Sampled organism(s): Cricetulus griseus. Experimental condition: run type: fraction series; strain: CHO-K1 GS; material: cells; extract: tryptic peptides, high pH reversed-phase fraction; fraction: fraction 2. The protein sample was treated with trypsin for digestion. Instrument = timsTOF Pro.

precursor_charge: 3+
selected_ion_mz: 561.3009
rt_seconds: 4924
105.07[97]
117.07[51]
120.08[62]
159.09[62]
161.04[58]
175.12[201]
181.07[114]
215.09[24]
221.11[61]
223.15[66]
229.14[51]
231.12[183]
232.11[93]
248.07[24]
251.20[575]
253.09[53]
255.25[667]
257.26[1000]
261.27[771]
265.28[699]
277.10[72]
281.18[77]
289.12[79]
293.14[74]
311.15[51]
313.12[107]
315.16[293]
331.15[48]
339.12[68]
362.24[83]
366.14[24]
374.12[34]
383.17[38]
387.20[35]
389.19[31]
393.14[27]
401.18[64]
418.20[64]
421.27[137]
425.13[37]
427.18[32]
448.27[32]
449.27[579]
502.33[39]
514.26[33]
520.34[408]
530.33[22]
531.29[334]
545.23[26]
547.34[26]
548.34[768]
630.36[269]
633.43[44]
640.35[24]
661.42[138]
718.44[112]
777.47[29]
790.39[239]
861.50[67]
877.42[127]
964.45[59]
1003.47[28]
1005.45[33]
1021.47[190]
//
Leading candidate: (+304.21)-GSVIGSSC(+57.02)VIQDR, firm
Modified residues: a TMTpro tag on the N-terminus and carbamidomethylation on C8; Molecular formula: C63[13C]7H121N19[15N]2O24S; Calculated mass: 1680.8790 Da; Error: +1.1 ppm; Bonds covered: 11 of 12; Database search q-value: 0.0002; Precursor neutral mass: 1680.881 Da; Residues the ladder does not order: Q11-D12
Matched peaks: {"548.34": "b3+", "449.27": "b2+", "520.34": "a3+", "531.29": "y4+", "630.36": "y5+", "790.39": "y6+", "175.12": "y1+", "1021.47": "y9+", "661.42": "b4+", "421.27": "a2+", "877.42": "y7+", "718.44": "b5+", "362.24": "b1+", "401.18": "y3-NH3+", "418.20": "y3+", "964.45": "y8+", "633.43": "a4+", "514.26": "y4-NH3+", "1003.47": "y9-H2O+", "530.33": "b3-H2O+"}